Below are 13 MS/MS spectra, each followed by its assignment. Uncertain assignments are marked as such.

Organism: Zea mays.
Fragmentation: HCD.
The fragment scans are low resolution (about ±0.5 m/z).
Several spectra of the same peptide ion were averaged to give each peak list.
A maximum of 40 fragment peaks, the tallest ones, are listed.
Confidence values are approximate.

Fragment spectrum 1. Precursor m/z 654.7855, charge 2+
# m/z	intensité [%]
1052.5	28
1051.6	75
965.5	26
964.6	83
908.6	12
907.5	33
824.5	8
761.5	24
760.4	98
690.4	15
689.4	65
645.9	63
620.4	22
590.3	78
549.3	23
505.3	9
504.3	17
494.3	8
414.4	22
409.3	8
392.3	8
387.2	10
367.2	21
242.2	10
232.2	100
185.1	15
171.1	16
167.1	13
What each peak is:
ion	m/z
y2+	232.2
y4-NH3+	387.2
b5+	549.3
y6+	590.3
b6+	620.4
p-H2O++	645.9
y7+	689.4
y7+ isotope	690.4
y8+	760.4
y8+ isotope	761.5
y9+	907.5
y9+ isotope	908.6
y10+	964.6
y10+ isotope	965.5
y11+	1051.6
y11+ isotope	1052.5
Best candidate: C(cam)PSGFAVADGDGR, secure, 99%
Matched intensity: 83% | Backbone bonds with an ion: 7 of 12

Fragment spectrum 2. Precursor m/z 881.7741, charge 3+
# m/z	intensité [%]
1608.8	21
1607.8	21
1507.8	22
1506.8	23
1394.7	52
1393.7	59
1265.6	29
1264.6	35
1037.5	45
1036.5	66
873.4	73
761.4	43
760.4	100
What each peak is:
ion	m/z
y6+	760.4
y6+ isotope	761.4
y7+	873.4
y8+ or b9+	1036.5
y10+	1264.6
y10+ isotope	1265.6
y11+	1393.7
y11+ isotope	1394.7
y12+	1506.8
y12+ isotope	1507.8
y13+ or b14+	1607.8
Best candidate: ELTTLYEN(deam)ATIEDLYIAYEHLK, probable, 90%
Matched intensity: 89% | Backbone bonds with an ion: 5 of 21

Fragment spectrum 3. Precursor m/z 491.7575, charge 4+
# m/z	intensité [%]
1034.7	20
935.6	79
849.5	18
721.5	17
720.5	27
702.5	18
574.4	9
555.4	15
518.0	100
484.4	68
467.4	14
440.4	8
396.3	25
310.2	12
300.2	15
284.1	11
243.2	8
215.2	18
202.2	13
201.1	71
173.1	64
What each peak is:
ion	m/z
b2+	173.1
y7++	396.3
y4-NH3+	467.4
y4+	484.4
y10++	518.0
b6-H2O+	555.4
y16+++	574.4
b7+ or y6-H2O+	702.5
y6+	720.5
y9+	935.6
y10+	1034.7
Best candidate: ATAEVTEEVVSGAVHHSLK, probable, 90%
Matched intensity: 70% | Backbone bonds with an ion: 7 of 18

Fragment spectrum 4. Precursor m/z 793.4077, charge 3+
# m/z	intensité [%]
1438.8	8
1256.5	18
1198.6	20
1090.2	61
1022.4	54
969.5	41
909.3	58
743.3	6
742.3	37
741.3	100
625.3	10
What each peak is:
ion	m/z
y7+	741.3
y7+ isotope	742.3
y9+ or y18++	969.5
y21++	1090.2
y11+	1198.6
Best candidate: AQVAADAPVEEVKTEVPPAEEAK, uncertain, 60%; else anything else, uncertain, 40%

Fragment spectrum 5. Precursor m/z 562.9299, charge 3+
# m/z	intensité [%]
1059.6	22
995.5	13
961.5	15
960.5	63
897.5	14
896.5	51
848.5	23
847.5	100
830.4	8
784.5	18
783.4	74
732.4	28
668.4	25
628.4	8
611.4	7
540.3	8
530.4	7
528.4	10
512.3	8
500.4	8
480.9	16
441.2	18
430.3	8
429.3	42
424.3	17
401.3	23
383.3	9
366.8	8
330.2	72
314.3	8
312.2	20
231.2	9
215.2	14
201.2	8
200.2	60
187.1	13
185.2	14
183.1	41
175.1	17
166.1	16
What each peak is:
ion	m/z
y1+	175.1
b2-NH3+	183.1
b2+	200.2
y2+	312.2
y6++	366.8
y7++	424.3
y3+	441.2
y8++	480.9
b5-NH3+	512.3
y9++	530.4
b6-NH3+	611.4
b6+	628.4
y6+	732.4
y7-NH3+	830.4
y7+	847.5
y7+ isotope	848.5
y8+	960.5
y8+ isotope	961.5
b10-NH3+	995.5
y9+	1059.6
Best candidate: AQVDDVVIN(deam)GSM(ox)EHR, secure, 99%
Matched intensity: 53% | Backbone bonds with an ion: 8 of 14

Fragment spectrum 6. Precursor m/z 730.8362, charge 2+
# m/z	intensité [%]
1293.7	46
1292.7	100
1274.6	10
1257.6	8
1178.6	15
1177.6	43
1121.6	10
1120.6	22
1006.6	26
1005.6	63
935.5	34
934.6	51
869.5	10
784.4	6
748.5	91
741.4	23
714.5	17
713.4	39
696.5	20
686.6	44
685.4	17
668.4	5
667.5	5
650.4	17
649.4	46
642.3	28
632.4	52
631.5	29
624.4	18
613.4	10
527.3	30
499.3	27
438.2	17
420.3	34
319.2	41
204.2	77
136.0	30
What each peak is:
ion	m/z
y2+	204.2
y3+	319.2
y4+	420.3
b5-H2O+	438.2
a6+	499.3
b6+	527.3
y6-H2O+	631.5
y6-NH3+	632.4
y6+	649.4
y6+ isotope	650.4
a7+	685.4
y13-H2O++	686.6
b7+	713.4
b7+ isotope	714.5
y7+	748.5
a8+	784.4
y8+	934.6
y8+ isotope	935.5
y9+	1005.6
y9+ isotope	1006.6
y10+	1120.6
y10+ isotope	1121.6
y11+	1177.6
y11+ isotope	1178.6
b12+	1257.6
y12-H2O+	1274.6
y12+	1292.7
y12+ isotope	1293.7
Best candidate: APN(deam)GDAWVQTTDGK, secure, 99%
Matched intensity: 87% | Backbone bonds with an ion: 10 of 13

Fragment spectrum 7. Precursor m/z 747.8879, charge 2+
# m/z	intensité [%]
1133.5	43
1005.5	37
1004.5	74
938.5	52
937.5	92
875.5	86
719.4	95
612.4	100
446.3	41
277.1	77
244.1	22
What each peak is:
ion	m/z
y4+	446.3
y7+	719.4
y9+	875.5
y10+	1004.5
y10+ isotope	1005.5
y11+	1133.5
Best candidate: DVFEEGVSSVVTVK, probable, 90%
Matched intensity: 52% | Backbone bonds with an ion: 5 of 13

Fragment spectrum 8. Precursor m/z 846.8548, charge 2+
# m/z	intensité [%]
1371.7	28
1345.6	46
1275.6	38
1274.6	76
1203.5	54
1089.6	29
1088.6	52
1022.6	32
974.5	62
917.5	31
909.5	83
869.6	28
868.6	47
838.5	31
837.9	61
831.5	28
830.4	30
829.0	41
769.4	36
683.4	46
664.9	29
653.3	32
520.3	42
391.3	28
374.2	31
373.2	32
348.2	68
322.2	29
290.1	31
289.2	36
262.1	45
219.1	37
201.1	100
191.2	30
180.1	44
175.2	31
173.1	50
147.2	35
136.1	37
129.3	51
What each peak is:
ion	m/z
imm Y	136.1
y1+	147.2
a2+	173.1
b2+	201.1
y2+	262.1
b3+	348.2
y3+	391.3
y4+	520.3
y5+	683.4
y6+	830.4
p-H2O++	837.9
y7+	917.5
y8+	974.5
y9+	1088.6
y9+ isotope	1089.6
y10+	1203.5
y11+	1274.6
y11+ isotope	1275.6
y12+	1345.6
Best candidate: AEFAADNGSFYEEDK, secure, 99%
Matched intensity: 55% | Backbone bonds with an ion: 13 of 14

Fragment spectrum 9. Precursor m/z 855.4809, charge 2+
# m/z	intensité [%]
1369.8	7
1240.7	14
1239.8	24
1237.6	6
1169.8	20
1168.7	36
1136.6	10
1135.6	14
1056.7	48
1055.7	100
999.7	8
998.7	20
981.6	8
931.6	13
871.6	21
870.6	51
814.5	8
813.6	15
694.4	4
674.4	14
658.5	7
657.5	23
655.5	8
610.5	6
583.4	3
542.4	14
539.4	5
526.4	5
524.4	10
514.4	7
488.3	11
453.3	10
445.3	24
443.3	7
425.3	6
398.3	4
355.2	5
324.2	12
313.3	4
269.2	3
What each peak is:
ion	m/z
y3-H2O+	313.3
b3-H2O+	324.2
a4+	443.3
y4+	445.3
b4-H2O+	453.3
a5+	514.4
b5-H2O+	524.4
y5-H2O+	526.4
b5+	542.4
b6+	655.5
y6+	657.5
y6+ isotope	658.5
b7-H2O+	694.4
y8+	813.6
y8+ isotope	814.5
y9+	870.6
y9+ isotope	871.6
y10-NH3+	981.6
y10+	998.7
y10+ isotope	999.7
y11+	1055.7
y11+ isotope	1056.7
y12+	1168.7
y12+ isotope	1169.8
y13+	1239.8
y13+ isotope	1240.7
Best candidate: EVLEALGQGGVLVNVGR, secure, 99%
Matched intensity: 83% | Backbone bonds with an ion: 8 of 16

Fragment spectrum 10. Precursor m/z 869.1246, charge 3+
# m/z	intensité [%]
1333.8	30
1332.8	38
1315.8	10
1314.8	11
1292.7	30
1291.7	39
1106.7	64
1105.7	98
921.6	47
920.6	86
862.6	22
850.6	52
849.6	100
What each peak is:
ion	m/z
y9+	849.6
y9+ isotope	850.6
b8+	862.6
y10+	920.6
y10+ isotope	921.6
y13+	1105.7
y13+ isotope	1106.7
y15+	1291.7
y15+ isotope	1292.7
b14+	1314.8
b14+ isotope	1315.8
Best candidate: APPNVNLRPAGAGVADGGAASGAAFLGAR, uncertain, 60%; else anything else, uncertain, 40%

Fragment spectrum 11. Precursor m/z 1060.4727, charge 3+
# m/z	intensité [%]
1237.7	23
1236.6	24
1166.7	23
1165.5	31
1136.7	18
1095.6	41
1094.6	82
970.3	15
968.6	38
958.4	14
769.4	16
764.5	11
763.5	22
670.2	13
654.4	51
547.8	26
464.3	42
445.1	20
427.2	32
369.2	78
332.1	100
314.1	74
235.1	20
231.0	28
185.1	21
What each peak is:
ion	m/z
b2+	231.0
b3-H2O+	314.1
b3+	332.1
b4-H2O+	427.2
b4+	445.1
y9++ or y15+++	547.8
y5+	654.4
y6+	769.4
b9+	968.6
y9+	1094.6
y9+ isotope	1095.6
y10+	1165.5
y10+ isotope	1166.7
y11+	1236.6
y11+ isotope	1237.7
Best candidate: DDTIYSDGTANLDTGADFAAAPDIDHLNDR, probable, 90%
Matched intensity: 71% | Backbone bonds with an ion: 9 of 29

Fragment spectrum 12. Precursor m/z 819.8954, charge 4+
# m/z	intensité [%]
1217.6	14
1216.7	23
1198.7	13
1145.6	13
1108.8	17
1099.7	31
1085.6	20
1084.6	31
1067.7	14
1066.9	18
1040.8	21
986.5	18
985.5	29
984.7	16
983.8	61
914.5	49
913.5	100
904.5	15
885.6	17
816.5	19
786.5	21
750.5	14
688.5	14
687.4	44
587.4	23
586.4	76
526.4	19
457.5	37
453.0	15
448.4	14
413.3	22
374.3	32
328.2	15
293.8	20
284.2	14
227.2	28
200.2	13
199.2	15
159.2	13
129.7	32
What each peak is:
ion	m/z
imm W	159.2
y5++	293.8
y3+	374.3
y8++	457.5
y5+	586.4
y5+ isotope	587.4
y6+	687.4
y6+ isotope	688.5
y7+	816.5
y8+	913.5
y8+ isotope	914.5
y17++	983.8
b8+	985.5
b8+ isotope	986.5
y18++	1040.8
b18++	1066.9
b9+	1084.6
b9+ isotope	1085.6
y10+	1145.6
y11-H2O+	1198.7
y11+	1216.7
y11+ isotope	1217.6
Best candidate: AKPWELMEVLNPQQC(cam)HVATMPETPDQAR, probable, 90%
Matched intensity: 68% | Backbone bonds with an ion: 11 of 27

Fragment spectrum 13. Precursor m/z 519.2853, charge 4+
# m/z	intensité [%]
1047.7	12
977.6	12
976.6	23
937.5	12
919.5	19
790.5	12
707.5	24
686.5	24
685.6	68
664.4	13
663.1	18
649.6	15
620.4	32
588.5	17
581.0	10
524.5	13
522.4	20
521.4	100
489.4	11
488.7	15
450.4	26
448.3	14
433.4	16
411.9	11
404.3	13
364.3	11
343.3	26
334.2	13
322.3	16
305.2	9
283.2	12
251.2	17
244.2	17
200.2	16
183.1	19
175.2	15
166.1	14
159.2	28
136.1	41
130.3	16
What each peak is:
ion	m/z
imm Y	136.1
y3++	159.2
y1+	175.2
b2-NH3+	183.1
b2+	200.2
y7++	343.3
y4+	404.3
y8++	411.9
y13+++	433.4
y10++	488.7
y11++	524.5
y12++	581.0
y6+	588.5
y13++	649.6
y7+	685.6
y7+ isotope	686.5
y10+	976.6
y10+ isotope	977.6
y11+	1047.7
Best candidate: AQSTYIIHLAPGHPALSAAR, secure, 99%
Matched intensity: 48% | Backbone bonds with an ion: 11 of 19